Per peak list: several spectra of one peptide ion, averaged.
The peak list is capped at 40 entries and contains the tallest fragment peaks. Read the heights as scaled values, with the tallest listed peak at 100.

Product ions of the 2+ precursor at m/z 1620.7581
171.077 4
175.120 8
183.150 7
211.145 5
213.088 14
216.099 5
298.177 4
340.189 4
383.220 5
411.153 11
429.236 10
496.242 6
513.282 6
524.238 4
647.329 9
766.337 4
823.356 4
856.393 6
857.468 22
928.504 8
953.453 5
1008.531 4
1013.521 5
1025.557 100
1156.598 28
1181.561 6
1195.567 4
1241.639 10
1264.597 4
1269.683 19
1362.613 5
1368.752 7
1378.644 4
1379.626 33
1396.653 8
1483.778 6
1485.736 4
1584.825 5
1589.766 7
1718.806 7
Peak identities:
| m/z | ion |
|---|---|
| 175.120 | y1+ |
| 383.220 | y3+ |
| 647.329 | y5+ |
| 857.468 | y7+ |
| 928.504 | y8+ |
| 1025.557 | y9+ |
| 1156.598 | y10+ |
| 1269.683 | y11+ |
| 1368.752 | y12+ |
| 1483.778 | y13+ |
| 1584.825 | y14+ |
| 1008.531 | y9-NH3+ |
| 183.150 | internal PI-CO |
| 211.145 | internal PI |
| 216.099 | internal TN |
| 429.236 | internal TDVL |
Peptide: QGAGDQGLM(+15.99)FGYATNETDVLMPAPITYAHR
P(correct): 0.90
Formula: C141H214N38O46S2
Bonds covered: 11 of 29
From protein: S-adenosylmethionine synthase (metK, P0A817)
Residues: 115-144
Species: Escherichia coli
Order not shown by the fragments: Q1-E16, P24-I25, T26-Y27, A28-H29

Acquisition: The sample material stems from Escherichia coli. Tandem mass spectra were obtained by HCD.